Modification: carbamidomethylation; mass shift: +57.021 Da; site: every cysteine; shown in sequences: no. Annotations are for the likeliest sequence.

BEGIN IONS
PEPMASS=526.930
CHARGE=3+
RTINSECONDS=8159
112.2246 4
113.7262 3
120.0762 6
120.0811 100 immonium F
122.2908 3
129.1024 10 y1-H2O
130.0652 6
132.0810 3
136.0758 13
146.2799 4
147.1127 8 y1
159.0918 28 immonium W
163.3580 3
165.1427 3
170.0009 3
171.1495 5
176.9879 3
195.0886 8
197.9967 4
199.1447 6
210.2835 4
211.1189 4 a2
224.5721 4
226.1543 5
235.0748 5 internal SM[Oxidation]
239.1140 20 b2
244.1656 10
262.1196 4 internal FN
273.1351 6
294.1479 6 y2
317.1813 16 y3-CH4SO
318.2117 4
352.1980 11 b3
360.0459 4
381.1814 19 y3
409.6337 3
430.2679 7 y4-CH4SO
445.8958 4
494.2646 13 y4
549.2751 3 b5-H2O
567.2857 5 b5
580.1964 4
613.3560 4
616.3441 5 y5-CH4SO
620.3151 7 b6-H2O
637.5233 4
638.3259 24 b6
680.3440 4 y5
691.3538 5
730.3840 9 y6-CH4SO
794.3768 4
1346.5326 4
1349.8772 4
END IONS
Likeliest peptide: THITNAFNWLSM[Oxidation]K, confident
Modifications: oxidation on M12
Elemental formula: C71H107N19O20S
Observed mass: 1577.768 Da

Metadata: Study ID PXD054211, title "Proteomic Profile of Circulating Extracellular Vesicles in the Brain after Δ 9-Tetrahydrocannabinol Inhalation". The sample was prepared from Rattus norvegicus. Enzyme: trypsin. Measured on Q Exactive HF-X.